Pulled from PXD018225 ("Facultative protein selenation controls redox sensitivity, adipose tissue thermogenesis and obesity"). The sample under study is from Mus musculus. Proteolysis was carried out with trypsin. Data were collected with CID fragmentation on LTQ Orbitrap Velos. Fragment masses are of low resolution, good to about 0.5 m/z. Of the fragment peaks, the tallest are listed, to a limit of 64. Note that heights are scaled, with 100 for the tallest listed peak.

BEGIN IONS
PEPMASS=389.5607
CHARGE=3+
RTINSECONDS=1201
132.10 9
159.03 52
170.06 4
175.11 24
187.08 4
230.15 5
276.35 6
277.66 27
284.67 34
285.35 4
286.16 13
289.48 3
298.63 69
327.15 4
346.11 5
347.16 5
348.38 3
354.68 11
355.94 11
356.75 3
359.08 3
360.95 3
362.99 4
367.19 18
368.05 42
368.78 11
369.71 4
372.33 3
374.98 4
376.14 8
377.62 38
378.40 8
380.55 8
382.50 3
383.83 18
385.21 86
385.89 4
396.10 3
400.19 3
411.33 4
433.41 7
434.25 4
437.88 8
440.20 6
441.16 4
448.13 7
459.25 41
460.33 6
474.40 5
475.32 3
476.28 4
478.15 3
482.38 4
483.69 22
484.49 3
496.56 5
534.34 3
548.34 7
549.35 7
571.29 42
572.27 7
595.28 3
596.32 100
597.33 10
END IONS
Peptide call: [TMT6plex]-TQHWPIR
How sure: 99%
Chemical formula: C51[13C]4H84N15[15N]O12; Mass error: +3.7 ppm; Share of listed intensity explained: 56%; Backbone bonds with an ion: 4 of 6; Species: Mus musculus; Measured neutral mass: 1165.660 Da; Order not shown by the fragments: T1-Q2, P5-I6
Assignments:
* 159.03 = imm. W
* 175.11 = y1+
* 286.16 = y4++
* 298.63 = b3++
* 354.68 = y5++
* 367.19 = y3-H2O+
* 383.83 = precursor-H2O+++
* 385.21 = y3+
* 459.25 = b2+
* 460.33 = b2+ isotope
* 571.29 = y4+
* 572.27 = y4+ isotope
* 596.32 = b3+
* 597.33 = b3+ isotope